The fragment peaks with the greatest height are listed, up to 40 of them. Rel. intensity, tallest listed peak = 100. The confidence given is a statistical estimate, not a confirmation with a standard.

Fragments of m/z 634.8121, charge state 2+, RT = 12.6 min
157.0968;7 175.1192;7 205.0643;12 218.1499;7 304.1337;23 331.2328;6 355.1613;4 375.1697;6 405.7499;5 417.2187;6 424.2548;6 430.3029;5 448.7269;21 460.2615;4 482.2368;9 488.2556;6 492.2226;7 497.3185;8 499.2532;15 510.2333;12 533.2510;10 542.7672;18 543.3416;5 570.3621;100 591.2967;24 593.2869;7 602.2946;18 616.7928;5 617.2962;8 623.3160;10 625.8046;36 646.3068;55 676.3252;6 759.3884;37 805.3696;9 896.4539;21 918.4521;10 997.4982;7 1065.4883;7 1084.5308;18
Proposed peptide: SPSTHIGHNYR
Assignment confidence: high, 99%
Other candidates: none found
Modified residues: none
Chemical formula: C54H81N19O17
Precursor error: +3.0 ppm
Explained intensity: 53%
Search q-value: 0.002
Marked peaks:
y(1)+: 175.1192
y(5)+: 646.3068
y(6)+: 759.3884
y(7)+: 896.4539
y(7)++: 448.7269
y(8)+: 997.4982
y(8)++: 499.2532
y(9)+: 1084.5308
y(9)++: 542.7672
y(10)++: 591.2967
b(5)+: 510.2333
b(6)+: 623.3160
b(4)-H2O+: 355.1613
b(5)-H2O+: 492.2226
a(2)+: 157.0968
a(5)+: 482.2368
parent-H2O++: 625.8046

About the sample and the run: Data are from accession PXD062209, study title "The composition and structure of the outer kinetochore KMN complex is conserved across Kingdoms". Biological source: Arabidopsis thaliana. Recorded for this sample: material: cell suspension culture; extract: GSrhino affinity purification, on-bead digest. Protease for the digest: trypsin. MS/MS acquired on Q Exactive.